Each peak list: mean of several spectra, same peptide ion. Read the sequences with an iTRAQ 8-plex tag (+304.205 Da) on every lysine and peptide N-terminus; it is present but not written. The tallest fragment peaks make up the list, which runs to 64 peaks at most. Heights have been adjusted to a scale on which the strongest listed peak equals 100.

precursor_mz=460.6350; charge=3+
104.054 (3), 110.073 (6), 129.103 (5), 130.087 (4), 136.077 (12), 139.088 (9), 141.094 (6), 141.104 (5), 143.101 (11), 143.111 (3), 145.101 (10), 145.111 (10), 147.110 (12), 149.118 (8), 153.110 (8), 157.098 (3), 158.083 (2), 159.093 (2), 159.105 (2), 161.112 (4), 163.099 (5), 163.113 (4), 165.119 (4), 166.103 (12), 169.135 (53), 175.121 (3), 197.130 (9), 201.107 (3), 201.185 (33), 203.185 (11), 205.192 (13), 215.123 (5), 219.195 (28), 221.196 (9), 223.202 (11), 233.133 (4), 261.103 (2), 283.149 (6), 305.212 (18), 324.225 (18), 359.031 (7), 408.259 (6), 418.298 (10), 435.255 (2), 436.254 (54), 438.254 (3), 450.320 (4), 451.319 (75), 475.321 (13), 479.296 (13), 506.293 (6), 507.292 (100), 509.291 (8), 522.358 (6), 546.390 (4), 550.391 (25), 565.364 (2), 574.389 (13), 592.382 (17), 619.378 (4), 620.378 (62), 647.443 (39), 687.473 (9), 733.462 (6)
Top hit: MALIPVK
Est. probability: 0.99
PTMs: only the fixed ones; Formula: C50[13C]14H114N14[15N]2O14S; Calculated monoisotopic mass: 1378.8832 Da; Intensity explained: 58%; Residues whose order the peaks leave open: none
What each peak is: 451.32 [y1+], 550.39 [y2+], 647.44 [y3+], 324.23 [y3++], 436.25 [b1+], 507.29 [b2+], 620.38 [b3+], 733.46 [b4+], 408.26 [a1+], 479.30 [a2+], 592.38 [a3+], 169.14 [internal PV-CO], 197.13 [internal PV], 104.05 [immonium M], 305.21 [intact tag]

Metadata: The sample was taken from Escherichia coli. For these spectra the fragmentation method was HCD.